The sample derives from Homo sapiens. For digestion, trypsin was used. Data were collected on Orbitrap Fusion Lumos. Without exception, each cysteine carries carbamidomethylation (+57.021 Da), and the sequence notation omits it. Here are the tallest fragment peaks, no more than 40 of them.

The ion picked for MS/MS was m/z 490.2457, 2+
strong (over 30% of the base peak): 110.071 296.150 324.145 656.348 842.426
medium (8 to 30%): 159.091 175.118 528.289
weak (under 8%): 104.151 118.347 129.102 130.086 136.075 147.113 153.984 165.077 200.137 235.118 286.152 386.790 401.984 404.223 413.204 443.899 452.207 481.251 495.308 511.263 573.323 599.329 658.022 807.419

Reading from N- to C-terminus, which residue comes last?
Arginine (R)

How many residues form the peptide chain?
Residue count: 8.

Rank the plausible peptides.
HWGAPQQR
Est. probability: 99%

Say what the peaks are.
175.118 y1; 528.289 y4; 599.329 y5; 656.348 y6; 842.426 y7; 324.145 b2; 452.207 b4; 286.152 y2-NH3; 511.263 y4-NH3; 413.204 y7-NH3²⁺; 296.150 a2; 110.071 Imm-H; 159.091 Imm-W

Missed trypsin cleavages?
There are none.

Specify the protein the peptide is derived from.
Peroxisomal membrane protein PEX16 (PEX16, Q9Y5Y5), residues 188 to 195.

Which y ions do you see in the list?
y1, y4, y5, y6 and y7.

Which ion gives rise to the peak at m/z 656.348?
At m/z 656.348 the ion is y6, which denotes the last 6 residues (GAPQQR), charge 1+.